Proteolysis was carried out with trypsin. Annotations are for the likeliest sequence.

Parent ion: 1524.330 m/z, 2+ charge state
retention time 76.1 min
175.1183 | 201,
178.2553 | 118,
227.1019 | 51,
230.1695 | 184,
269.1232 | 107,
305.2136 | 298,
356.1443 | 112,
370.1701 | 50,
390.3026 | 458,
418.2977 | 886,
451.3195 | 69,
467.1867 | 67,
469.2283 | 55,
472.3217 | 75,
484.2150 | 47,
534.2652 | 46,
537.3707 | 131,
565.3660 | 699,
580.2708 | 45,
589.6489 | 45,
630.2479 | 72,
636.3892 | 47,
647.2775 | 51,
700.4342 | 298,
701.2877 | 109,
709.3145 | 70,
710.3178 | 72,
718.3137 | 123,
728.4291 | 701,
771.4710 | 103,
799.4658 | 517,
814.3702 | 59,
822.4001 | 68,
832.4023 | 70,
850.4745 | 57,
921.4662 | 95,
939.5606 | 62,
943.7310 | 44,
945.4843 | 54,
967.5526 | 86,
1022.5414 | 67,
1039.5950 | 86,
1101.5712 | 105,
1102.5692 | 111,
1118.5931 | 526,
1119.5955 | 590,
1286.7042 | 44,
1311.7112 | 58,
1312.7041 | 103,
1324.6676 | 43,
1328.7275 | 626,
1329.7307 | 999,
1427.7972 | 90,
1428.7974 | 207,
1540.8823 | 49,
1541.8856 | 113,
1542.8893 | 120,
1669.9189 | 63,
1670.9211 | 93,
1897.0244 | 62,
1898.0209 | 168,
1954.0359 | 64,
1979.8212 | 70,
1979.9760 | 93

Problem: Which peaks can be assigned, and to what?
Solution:
175.12 → y1 +R
472.32 → y4 +AIL
850.47 → y7 +TNY
1118.59 → y10 +PGN
1328.73 → y12 +PI
1427.80 → y13 +V
1540.88 → y14 +L
1669.92 → y15 +E
418.30 → b1 +[TMTpro]-L
565.37 → b2 +F
728.43 → b3 +Y
799.47 → b4 +A
967.55 → b6 +PA
1101.57 → y10-NH3
1311.71 → y12-NH3
390.30 → a1
537.37 → a2
700.43 → a3
771.47 → a4
939.56 → a6
227.10 → internal-PE
269.12 → internal-PGN
356.14 → internal-PEE
370.17 → internal-PGNT
469.23 → internal-PEEL
484.22 → internal-PGNTN
647.28 → internal-PGNTNY
305.21 → cleaved tag
1102.57 → y10-NH3+i
1119.60 → y10+i
1329.73 → y12+i
1670.92 → y15+i

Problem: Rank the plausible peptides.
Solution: [TMTpro]-LFYAPAAGGPEELVPIPGNTNYAILR
Reliability: 99%
Next best: none found

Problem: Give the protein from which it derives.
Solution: Collagen alpha-1(XII) chain (COL12A1, Q99715), residues 1876 to 1901.